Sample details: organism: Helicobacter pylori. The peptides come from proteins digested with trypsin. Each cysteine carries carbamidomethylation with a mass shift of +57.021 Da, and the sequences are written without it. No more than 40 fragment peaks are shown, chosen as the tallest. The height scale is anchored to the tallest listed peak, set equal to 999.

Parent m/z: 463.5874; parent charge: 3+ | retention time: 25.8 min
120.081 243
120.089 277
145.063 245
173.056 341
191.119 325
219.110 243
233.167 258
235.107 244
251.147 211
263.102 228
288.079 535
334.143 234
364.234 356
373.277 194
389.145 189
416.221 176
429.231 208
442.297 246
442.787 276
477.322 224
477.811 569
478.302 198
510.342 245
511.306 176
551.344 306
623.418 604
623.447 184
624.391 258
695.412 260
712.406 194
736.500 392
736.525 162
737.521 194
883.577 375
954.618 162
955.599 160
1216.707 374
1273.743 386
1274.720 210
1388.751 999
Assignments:
ion	m/z
immonium F	120.08
a2	145.06
b2	173.06
DF-CO internal	235.11
DF internal	263.10
b3	288.08
LLH internal	364.23
y3	373.28
y7 2+	442.30
LLHI internal	477.32
y8 2+	477.81
y4	510.34
FLLH internal	511.31
y9 2+	551.34
y5	623.42
y6	736.50
y7	883.58
y8	954.62
y10	1216.71
y11	1273.74
precursor	1388.75
Peptide: N(deam)GDFAFLLHIIK - strong
Modified residues: deamidation on N1
Calculated monoisotopic mass: 1387.7500 Da
Precursor mass error: -6.9 ppm
Intensity explained: 64%
Order not fixed by the main ion series: I10-K12